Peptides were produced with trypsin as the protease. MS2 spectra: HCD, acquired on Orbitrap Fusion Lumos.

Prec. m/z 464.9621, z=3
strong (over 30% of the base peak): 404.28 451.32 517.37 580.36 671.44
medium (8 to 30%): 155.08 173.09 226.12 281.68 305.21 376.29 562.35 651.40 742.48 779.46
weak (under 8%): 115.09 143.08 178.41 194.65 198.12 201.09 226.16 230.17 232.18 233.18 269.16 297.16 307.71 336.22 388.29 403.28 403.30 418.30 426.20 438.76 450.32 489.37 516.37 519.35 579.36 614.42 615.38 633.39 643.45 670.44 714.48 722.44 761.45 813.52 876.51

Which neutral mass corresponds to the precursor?
The neutral mass is 1391.864 Da, from (m/z − 1.00728) × 3.

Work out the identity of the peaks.
451.32 = y1 +K(tmtpro); 226.16 = y1++; 580.36 = y2 +E; 651.40 = y3 +A; 722.44 = y4 +A; 779.46 = y5 +G; 876.51 = y6 +P; 438.76 = y6++; 404.28 = b1 +(tmtpro)-V; 517.37 = b2 +I; 614.42 = b3 +P; 671.44 = b4 +G; 742.48 = b5 +A; 813.52 = b6 +A; 562.35 = y2-H2O; 281.68 = y2-H2O++; 633.39 = y3-H2O; 761.45 = y5-H2O; 376.29 = a1; 489.37 = a2; 643.45 = a4; 714.48 = a5; 115.09 = int. AA-CO; 143.08 = int. AA; 155.08 = int. PG; 173.09 = int. AE-CO; 201.09 = int. AE; 226.12 = int. PGA; 297.16 = int. PGAA; 426.20 = int. PGAAE; 305.21 = whole tag

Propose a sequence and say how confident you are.
(tmtpro)-VIPGAAEK(tmtpro) (0.99)

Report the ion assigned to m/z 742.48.
The ion at m/z 742.48 is b5, corresponding to the first 5 residues (VIPGA), charge 1+.